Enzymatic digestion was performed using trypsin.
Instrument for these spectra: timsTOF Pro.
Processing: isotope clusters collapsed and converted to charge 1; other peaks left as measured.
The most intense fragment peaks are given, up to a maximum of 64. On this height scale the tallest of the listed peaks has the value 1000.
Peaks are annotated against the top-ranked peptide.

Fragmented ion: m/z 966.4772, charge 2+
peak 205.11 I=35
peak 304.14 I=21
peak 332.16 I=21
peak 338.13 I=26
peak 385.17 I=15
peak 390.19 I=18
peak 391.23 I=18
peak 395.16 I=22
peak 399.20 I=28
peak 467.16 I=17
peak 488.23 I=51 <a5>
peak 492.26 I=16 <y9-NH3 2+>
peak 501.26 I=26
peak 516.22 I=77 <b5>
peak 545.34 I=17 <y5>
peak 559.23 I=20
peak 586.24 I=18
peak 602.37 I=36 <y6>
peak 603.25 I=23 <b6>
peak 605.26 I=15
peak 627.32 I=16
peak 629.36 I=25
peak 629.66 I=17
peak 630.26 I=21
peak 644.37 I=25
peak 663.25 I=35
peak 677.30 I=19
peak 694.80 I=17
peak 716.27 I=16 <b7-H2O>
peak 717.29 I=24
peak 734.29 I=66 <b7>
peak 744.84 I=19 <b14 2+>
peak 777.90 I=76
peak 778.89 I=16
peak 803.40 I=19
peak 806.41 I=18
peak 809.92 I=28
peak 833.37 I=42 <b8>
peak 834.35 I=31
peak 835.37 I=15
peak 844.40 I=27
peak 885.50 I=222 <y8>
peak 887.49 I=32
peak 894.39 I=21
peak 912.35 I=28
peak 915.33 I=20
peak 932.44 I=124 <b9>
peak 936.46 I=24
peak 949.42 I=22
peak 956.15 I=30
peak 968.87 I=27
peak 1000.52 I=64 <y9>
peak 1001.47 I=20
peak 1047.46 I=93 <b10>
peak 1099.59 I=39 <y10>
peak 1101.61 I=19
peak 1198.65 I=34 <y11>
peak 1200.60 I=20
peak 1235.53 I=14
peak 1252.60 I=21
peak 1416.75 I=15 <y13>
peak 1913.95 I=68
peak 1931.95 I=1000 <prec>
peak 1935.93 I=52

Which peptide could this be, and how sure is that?
ASYGHSMVVDPWGTVVAR, 0.99